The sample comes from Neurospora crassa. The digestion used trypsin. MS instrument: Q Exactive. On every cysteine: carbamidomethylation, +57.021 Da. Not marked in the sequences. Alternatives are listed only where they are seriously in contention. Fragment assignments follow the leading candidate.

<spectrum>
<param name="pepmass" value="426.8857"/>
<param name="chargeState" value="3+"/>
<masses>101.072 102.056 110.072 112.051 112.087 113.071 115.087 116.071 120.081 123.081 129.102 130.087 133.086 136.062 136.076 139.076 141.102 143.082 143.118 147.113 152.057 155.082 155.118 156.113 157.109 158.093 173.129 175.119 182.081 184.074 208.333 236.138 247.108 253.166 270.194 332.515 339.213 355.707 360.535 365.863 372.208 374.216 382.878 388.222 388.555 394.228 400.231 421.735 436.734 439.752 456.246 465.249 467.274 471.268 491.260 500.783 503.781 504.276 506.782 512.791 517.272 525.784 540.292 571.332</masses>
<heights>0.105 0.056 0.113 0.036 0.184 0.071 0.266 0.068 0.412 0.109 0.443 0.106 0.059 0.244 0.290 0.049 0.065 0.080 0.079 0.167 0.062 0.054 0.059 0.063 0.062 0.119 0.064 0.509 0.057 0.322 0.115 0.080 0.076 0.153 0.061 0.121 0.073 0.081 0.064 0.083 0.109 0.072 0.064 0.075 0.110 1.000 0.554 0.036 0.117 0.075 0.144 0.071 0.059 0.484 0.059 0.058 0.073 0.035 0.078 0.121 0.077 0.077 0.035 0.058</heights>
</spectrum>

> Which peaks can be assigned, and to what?
175.119 y1 +R, 374.216 y3 +AQ, 471.268 y4 +P, 236.138 y4++, 421.735 y7++ +QSR, 270.194 b2 +LR, 157.109 y1-H2O, 158.093 y1-NH3, 456.246 y8-H3PO4++, 253.166 b2-NH3, 339.213 b3-H3PO4, 467.274 b4-H3PO4, 355.707 b6-H3PO4++, 439.752 b8-H3PO4++, 503.781 b9-H3PO4++, 394.228 prec-H3PO4+++, 101.072 immonium Q, 112.087 immonium R-NH3

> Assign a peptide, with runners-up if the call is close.
LRS(ph)QSRPAQR
Reliability: 0.85
Alternative assignments: LRSQS(ph)RPAQR (0.10)

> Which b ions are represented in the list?
b2.

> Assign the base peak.
It is prec-H3PO4+++ at m/z 394.228: the whole peptide after loss of phosphoric acid.

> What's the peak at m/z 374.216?
Ion y3 is the peak at m/z 374.216: the last 3 residues (AQR), charge 1+.